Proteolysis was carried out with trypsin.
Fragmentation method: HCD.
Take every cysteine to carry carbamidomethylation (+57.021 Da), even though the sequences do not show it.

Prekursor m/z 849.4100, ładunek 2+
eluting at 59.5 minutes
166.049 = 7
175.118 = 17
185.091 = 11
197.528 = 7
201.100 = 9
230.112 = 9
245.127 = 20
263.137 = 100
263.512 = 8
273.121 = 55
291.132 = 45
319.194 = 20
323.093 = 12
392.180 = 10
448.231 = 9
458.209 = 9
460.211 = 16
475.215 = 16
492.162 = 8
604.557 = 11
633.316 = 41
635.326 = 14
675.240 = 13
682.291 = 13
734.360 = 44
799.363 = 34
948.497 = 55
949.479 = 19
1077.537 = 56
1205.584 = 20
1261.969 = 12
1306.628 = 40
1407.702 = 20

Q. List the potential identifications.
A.
#1 [+42.0106]-TFTTQETITNAETAK [90%]

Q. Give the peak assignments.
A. 230.11 [internal-TQ]; 263.14 [a2+]; 273.12 [b2-H2O+]; 291.13 [b2+]; 319.19 [y3+]; 392.18 [b3+]; 448.23 [y4+]; 475.22 [b4-H2O+]; 633.32 [y6+]; 734.36 [y7+]; 948.50 [y9+]; 1077.54 [y10+]; 1205.58 [y11+]; 1306.63 [y12+]; 1407.70 [y13+]

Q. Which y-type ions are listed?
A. y3, y4, y6, y7, y9, y10, y11, y12 and y13.